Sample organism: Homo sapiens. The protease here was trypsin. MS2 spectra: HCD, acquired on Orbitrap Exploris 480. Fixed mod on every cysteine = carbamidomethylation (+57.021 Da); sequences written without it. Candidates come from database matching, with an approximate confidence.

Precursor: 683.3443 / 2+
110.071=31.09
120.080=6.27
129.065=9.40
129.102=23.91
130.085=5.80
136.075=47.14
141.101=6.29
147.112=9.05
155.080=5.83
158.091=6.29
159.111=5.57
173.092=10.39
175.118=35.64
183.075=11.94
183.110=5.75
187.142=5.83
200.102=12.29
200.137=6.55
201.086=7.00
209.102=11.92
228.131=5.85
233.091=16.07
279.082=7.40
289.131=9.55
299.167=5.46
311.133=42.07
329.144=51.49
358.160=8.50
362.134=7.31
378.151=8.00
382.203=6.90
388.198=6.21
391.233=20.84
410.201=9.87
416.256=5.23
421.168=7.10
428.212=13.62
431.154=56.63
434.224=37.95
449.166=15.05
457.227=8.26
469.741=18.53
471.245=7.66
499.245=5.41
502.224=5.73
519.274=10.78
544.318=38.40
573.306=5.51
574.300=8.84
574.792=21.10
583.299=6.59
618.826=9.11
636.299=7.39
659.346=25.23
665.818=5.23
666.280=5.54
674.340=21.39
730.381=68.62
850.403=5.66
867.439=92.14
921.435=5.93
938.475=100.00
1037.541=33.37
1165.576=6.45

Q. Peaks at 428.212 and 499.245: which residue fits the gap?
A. With a residue mass of 71.037, alanine (A) matches the gap of 71.033.

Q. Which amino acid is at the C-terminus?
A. The residue is arginine (R).

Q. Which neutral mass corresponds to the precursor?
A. 1364.674 Da = 2 × (m/z − 1.00728).

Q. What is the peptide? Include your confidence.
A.
1) EAQVAHADQQLR: near certain

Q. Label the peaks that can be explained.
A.
  110.071 imm. H
  158.091 y1-NH3
  173.092 a2
  175.118 y1
  183.075 b2-H2O
  200.102 internal AQ
  200.137 internal QV-CO
  201.086 b2
  209.102 internal AH
  228.131 internal QV
  299.167 internal AQV
  311.133 b3-H2O
  329.144 b3
  410.201 b4-H2O
  416.256 y3
  428.212 b4
  434.224 y7 2+
  469.741 y8 2+
  499.245 b5
  519.274 y9 2+
  544.318 y4
  574.300 y10-H2O 2+
  574.792 y10-NH3 2+
  583.299 y10 2+
  618.826 y11 2+
  636.299 b6
  659.346 y5
  674.340 p-H2O 2+
  730.381 y6
  850.403 y7-NH3
  867.439 y7
  938.475 y8
  1037.541 y9

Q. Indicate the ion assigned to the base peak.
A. mz=938.475; ion=y8; description=the last 8 residues (AHADQQLR), charge 1+

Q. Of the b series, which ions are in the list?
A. b2, b3, b4, b5 and b6.

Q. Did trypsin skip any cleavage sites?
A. No, none.

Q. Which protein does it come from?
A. Nuclear mitotic apparatus protein 1 (NUMA1, Q14980), residues 1684 to 1695.